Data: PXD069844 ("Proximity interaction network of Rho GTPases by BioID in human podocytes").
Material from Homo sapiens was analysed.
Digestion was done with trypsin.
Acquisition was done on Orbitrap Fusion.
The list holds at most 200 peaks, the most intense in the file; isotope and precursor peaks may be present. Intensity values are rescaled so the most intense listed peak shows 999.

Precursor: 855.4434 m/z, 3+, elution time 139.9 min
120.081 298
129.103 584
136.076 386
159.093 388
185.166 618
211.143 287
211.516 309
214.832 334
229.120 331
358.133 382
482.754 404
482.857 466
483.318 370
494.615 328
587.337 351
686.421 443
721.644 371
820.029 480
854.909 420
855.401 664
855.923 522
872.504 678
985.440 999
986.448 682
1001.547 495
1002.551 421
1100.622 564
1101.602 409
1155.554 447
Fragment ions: F immonium = 120.08, y_1-18 = 129.10, Y immonium = 136.08, W immonium = 159.09, int. NDQ = 358.13, y_6 = 686.42, y_7 = 872.50, y_8 = 1001.55, y_8 13C = 1002.55, y_9 = 1100.62
Putative IDs:
1. KYFLQANDQQDLVEWVNVLNK	60%